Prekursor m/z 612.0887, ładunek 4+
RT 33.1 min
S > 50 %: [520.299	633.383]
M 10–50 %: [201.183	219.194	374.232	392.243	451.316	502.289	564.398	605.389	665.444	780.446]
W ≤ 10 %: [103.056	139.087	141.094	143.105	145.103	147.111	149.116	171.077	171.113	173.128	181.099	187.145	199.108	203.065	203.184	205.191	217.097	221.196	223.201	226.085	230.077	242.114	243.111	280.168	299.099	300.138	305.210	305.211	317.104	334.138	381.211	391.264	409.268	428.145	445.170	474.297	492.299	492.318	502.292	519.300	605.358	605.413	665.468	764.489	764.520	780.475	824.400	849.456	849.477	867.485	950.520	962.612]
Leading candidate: (itraq8)-SQIFSTASDNQPTVTIK(itraq8)
Probability: 0.99
Modifications: an iTRAQ 8-plex tag on the N-terminus and an iTRAQ 8-plex tag on K17
Bonds covered: 10 of 16
From protein: 78 kDa glucose-regulated protein (HSPA5, A0ABI7ZXH2)
Position in protein: 448-464
Species: Felis catus
Measured neutral mass: 2444.326 Da
Ions assigned:
451.316 → y1
564.398 → y2
665.444 → y3
764.520 → y4
962.612 → y6
392.243 → b1
520.299 → b2
633.383 → b3
780.446 → b4
867.485 → b5
502.292 → b2-H2O
849.477 → b5-H2O
950.520 → b6-H2O
492.299 → a2
605.389 → a3
171.113 → int PT-CO
199.108 → int PT
203.065 → int SD
230.077 → int DN
299.099 → int SDN-H2O
317.104 → int SDN
305.211 → cleaved tag

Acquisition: The sample comes from Felis catus. Conditions of this sample: time: 7 days post-infection. Digest: trypsin. Data were collected on TripleTOF 5600.